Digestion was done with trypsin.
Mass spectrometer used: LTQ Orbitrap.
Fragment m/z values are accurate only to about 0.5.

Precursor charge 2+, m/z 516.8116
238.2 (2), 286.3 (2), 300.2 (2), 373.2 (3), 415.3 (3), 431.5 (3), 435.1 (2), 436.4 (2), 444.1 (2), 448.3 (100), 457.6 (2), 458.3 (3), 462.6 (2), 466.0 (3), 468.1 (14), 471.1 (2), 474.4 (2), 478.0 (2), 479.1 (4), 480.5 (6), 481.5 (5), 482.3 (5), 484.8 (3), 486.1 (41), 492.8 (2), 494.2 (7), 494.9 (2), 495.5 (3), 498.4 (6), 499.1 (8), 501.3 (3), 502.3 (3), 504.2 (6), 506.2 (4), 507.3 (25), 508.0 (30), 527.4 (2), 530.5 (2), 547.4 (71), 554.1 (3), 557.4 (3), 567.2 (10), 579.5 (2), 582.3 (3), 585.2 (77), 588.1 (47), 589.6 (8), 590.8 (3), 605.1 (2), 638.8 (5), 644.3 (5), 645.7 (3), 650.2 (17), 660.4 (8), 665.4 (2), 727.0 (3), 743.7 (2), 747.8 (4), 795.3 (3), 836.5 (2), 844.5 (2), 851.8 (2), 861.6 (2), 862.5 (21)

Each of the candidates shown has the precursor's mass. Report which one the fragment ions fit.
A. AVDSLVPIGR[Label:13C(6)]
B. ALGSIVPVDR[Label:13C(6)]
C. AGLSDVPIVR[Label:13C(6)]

A, i.e. AVDSLVPIGR[Label:13C(6)]. In terms of matched b and y ions, the counts are 13 for A, 3 for B and 3 for C.

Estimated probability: 0.99
Marked peaks:
238.2	y2
373.2	b4
448.3	y4
468.1	b5-H2O
486.1	b5
508.0	p-H2O^2+
547.4	y5
567.2	b6-H2O
585.2	b6
660.4	y6
795.3	b8
844.5	y8-H2O
862.5	y8